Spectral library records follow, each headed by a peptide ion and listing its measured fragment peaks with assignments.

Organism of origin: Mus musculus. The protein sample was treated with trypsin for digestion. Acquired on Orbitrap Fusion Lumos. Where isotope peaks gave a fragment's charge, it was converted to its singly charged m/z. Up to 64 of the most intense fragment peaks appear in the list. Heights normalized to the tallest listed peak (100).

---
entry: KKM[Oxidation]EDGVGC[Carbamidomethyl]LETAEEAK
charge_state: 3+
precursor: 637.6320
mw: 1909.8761
x: [129.102,147.113,218.059,218.149,228.134,240.134,243.133,246.126,347.191,348.119,357.175,366.129,465.721,476.236,516.736,517.308,547.271,588.345,648.318,705.324,717.388,740.393,759.350,776.395,777.361,797.414,804.390,833.416,846.427,856.952,861.411,872.435,878.437,890.444,917.468,940.521,957.443,993.446,1003.429,1015.522,1021.441,1039.589,1043.520,1046.510,1050.474,1070.517,1106.530,1107.496,1116.517,1134.525,1199.569,1235.577,1245.557,1256.621,1263.569,1346.608,1364.615,1564.696,1693.727,1764.776,1801.859,1846.878,1892.865,1910.875]
rel: [4,2,4,5,4,1,1,1,3,1,1,1,1,4,1,1,8,1,30,2,2,2,5,12,42,1,15,3,2,1,6,3,4,27,5,2,3,10,4,2,22,2,2,12,10,5,14,17,3,13,2,2,2,2,18,2,4,3,5,3,2,3,17,100]
annotation: ["b2(2+)","y1","int GC[Carbamidomethyl]","y2",null,null,"int LE",null,"y3",null,null,null,null,"y4","y9-H2O(2+)",null,"y5",null,"y6","b6",null,"b7-CH4SO","y7-H2O","a7","y7","b8-CH4SO","b7","a8",null,null,"b8","y8-H2O",null,"y8",null,null,"b9-CH4SO","a9","b9-H2O",null,"b9",null,null,null,"y9",null,"a10","y10","b10-H2O","b10","b11-CH4SO","a11","b11-H2O",null,"b11","b12-H2O","b12","b14","b15","b16",null,null,null,"p"]
Confidence: confident